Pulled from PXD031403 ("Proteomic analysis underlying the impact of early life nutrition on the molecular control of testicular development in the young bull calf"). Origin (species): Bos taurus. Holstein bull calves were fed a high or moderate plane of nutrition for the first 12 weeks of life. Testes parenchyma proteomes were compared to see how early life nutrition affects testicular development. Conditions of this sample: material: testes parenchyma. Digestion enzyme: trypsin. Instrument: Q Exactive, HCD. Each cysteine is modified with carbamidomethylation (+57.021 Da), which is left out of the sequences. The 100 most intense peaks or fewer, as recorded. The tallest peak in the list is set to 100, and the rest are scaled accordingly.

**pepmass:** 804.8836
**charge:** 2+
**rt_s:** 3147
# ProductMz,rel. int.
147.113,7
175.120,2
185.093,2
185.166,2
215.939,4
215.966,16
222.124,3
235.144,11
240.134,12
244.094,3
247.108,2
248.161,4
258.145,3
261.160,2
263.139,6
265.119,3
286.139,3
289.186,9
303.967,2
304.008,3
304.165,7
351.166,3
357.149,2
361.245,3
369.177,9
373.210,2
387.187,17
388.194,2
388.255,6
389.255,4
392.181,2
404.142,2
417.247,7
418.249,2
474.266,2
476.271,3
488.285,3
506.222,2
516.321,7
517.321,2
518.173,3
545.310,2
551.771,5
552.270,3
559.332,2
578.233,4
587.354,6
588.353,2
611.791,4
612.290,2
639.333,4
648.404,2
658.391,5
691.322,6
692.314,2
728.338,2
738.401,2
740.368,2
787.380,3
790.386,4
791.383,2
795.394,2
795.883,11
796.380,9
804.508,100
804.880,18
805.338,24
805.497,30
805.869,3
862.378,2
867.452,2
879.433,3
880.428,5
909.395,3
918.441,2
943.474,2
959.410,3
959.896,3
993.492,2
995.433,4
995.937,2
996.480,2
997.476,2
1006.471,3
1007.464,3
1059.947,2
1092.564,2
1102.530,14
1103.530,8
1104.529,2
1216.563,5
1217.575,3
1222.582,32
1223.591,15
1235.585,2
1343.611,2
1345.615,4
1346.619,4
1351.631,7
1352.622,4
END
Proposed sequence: EKEPEEEVYDLTK (99%)
PTMs: none
Theoretical neutral mass: 1607.7566 Da
Error: -2.5 ppm
Bonds covered: 11 of 12
Precursor neutral mass: 1607.753 Da
Labelled peaks:
147.113	y1
240.134	b2-H2O
248.161	y2
258.145	b2
361.245	y3
369.177	b3-H2O
387.187	b3
392.181	internal EVY
476.271	y4
611.791	y10++
612.290	y10++ isotope
639.333	y5
738.401	y6
740.368	y12++
795.883	p-H2O++
796.380	p-H2O++ isotope
804.880	p++
867.452	y7
996.480	y8
997.476	y8 isotope
1222.582	y10
1223.591	y10 isotope
1343.611	b11-H2O
1351.631	y11